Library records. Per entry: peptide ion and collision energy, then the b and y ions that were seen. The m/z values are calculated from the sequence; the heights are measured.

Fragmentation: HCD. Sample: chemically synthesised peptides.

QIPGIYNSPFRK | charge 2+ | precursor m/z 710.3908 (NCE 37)
147.113 3 y1
242.150 11 b2
303.214 3 y2
396.224 1 b4
450.282 1 y3
456.240 3 y7^2
512.782 3 y8^2
541.293 4 y9^2
547.335 21 y4
589.819 24 y10^2
634.367 19 y5
748.410 28 y6
911.473 47 y7
1024.557 9 y8
1081.579 28 y9
1178.632 100 y10

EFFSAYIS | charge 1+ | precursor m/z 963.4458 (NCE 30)
219.134 12 y2
277.118 100 b2
424.187 43 b3
511.219 19 b4
582.256 50 b5
745.319 29 b6

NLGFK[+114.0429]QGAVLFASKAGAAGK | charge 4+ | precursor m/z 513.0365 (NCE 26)
147.113 4 y1
204.134 3 y2
228.134 36 b2
285.156 7 b3
303.171 2 y10^3
337.685 3 b5^2
340.866 2 y11^3
345.201 5 y8^2
380.719 15 y9^2
401.714 2 b6^2
403.230 3 y5
432.224 2 b4
454.253 44 y10^2
474.267 11 y6
510.795 38 y11^2
539.974 28 y16^3
560.330 35 y12^2
588.997 18 y17^3
595.848 12 y13^2
608.004 100 y18^3
624.359 63 y14^2
645.699 12 y19^3
674.362 2 b5
688.388 32 y15^2
689.394 24 y8
760.431 18 y9
802.421 6 b6
809.457 11 y16^2
907.500 18 y10
930.479 4 b8
1020.584 5 y11

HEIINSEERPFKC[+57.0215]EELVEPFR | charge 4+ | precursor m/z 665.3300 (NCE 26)
267.109 50 b2
419.240 75 y3
548.283 75 y4
554.773 25 b9^2
590.614 25 b14^3
633.628 25 b15^3
647.351 100 y5
671.323 75 b16^3
704.346 25 b17^3
760.376 25 y18^3
760.435 50 y6
798.070 100 y19^3
841.085 50 y20^3
1083.518 25 y17^2

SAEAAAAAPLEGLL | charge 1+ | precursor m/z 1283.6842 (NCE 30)
159.076 3 b2
245.186 3 y2
288.119 4 b3
359.156 11 b4
430.193 16 b5
431.250 7 y4
501.230 33 b6
572.267 51 b7
641.387 100 y6
643.305 23 b8
712.424 20 y7
740.357 2 b9
1039.505 1 b12
1152.589 1 b13